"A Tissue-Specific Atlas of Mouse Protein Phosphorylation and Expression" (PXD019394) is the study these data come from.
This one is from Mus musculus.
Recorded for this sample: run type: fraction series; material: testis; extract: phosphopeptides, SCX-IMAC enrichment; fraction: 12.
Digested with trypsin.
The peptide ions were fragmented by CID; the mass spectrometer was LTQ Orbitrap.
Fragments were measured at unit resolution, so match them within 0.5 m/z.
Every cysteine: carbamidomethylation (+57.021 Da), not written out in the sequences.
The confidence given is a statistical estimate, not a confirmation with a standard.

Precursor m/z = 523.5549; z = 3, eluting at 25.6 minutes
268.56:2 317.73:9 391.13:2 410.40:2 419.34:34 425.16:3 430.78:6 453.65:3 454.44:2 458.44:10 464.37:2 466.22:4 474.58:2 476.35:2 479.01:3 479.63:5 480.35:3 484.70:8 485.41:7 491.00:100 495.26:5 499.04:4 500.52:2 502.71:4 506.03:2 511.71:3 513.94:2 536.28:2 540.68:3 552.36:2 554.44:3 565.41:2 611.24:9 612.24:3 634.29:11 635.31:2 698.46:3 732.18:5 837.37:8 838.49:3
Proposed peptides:
* KRT[+79.9663]VS[+79.9663]PEGYSER | near certain, 99%
Mods: phosphorylation on T3 and phosphorylation on S5; Calculated monoisotopic mass: 1567.6433 Da; Mass error: -0.3 ppm; Intensity explained: 73%; From protein: NK-tumor recognition protein (Nktr, P30415); Organism: Mus musculus; Measured neutral mass: 1567.643 Da
Matched peaks:
y3 391.13
y5 611.24
y7 837.37
y7++ 419.34
y8++ 502.71
y9++ 552.36
b3 466.22
b4 565.41
b7++ 479.63
y8-H3PO4++ 453.65
b5-H3PO4 634.29
b5-H3PO4++ 317.73
b7-H3PO4++ 430.78
b9-H3PO4++ 540.68
parent-H3PO4+++ 491.00
y5 isotope 612.24
b5-H3PO4 isotope 635.31
y7 isotope 838.49